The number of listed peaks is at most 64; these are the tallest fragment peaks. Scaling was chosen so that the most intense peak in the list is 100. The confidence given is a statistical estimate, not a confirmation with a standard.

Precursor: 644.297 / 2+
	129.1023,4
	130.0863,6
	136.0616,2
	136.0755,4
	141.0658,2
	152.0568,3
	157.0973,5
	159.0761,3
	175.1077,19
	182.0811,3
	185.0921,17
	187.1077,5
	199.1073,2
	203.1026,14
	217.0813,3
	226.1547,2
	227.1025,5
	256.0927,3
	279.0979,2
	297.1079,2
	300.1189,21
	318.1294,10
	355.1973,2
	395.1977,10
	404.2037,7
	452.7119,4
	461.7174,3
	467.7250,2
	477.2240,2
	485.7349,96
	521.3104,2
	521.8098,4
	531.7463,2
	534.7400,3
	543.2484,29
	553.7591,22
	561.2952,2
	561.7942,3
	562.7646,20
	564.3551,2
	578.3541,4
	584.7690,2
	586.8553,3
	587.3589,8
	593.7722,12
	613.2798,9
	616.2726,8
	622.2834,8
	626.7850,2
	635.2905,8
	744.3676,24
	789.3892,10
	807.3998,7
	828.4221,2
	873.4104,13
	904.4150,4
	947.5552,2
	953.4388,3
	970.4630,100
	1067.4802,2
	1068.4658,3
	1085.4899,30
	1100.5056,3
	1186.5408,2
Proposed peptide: TTDPEKRYDY, probability 99%
Mods: none
Formula: C56H82N14O21
Monoisotopic mass: 1286.5779 Da
Matched intensity: 77%
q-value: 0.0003
Organism: Homo sapiens
Neutral mass: 1286.579 Da
Order not fixed by the main ion series: none
Annotation:
	129.1023,4 = ?
	130.0863,6 = ?
	136.0616,2 = ?
	136.0755,4 = immonium Y
	141.0658,2 = ?
	152.0568,3 = ?
	157.0973,5 = ?
	159.0761,3 = ?
	175.1077,19 = a2
	182.0811,3 = y1
	185.0921,17 = b2-H2O
	187.1077,5 = ?
	199.1073,2 = int(PE-CO)
	203.1026,14 = b2
	217.0813,3 = int(TD)
	226.1547,2 = ?
	227.1025,5 = int(PE)
	256.0927,3 = ?
	279.0979,2 = y2-H2O
	297.1079,2 = y2
	300.1189,21 = b3-H2O
	318.1294,10 = b3
	355.1973,2 = int(PEK)
	395.1977,10 = ?
	404.2037,7 = ?
	452.7119,4 = ?
	461.7174,3 = ?
	467.7250,2 = ?
	477.2240,2 = y7-NH3^2+
	485.7349,96 = y7^2+
	521.3104,2 = ?
	521.8098,4 = ?
	531.7463,2 = ?
	534.7400,3 = y8-NH3^2+
	543.2484,29 = y8^2+
	553.7591,22 = b9^2+
	561.2952,2 = ?
	561.7942,3 = ?
	562.7646,20 = ?
	564.3551,2 = ?
	578.3541,4 = ?
	584.7690,2 = y9-H2O^2+
	586.8553,3 = ?
	587.3589,8 = ?
	593.7722,12 = y9^2+
	613.2798,9 = ?
	616.2726,8 = y4
	622.2834,8 = ?
	626.7850,2 = ?
	635.2905,8 = p-H2O^2+
	744.3676,24 = y5
	789.3892,10 = int(PEKRYD)
	807.3998,7 = ?
	828.4221,2 = b7
	873.4104,13 = y6
	904.4150,4 = ?
	947.5552,2 = ?
	953.4388,3 = y7-NH3
	970.4630,100 = y7
	1067.4802,2 = y8-H2O
	1068.4658,3 = y8-NH3
	1085.4899,30 = y8
	1100.5056,3 = ?
	1186.5408,2 = y9

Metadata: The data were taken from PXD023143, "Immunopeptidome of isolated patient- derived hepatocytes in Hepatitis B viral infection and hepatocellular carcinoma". Organism: Homo sapiens. The sample: extract: HLA-I bound peptides (immunoprecipitation). The analysis was done without digesting the sample with a protease. Instrument: Orbitrap Fusion Lumos; fragmentation: HCD.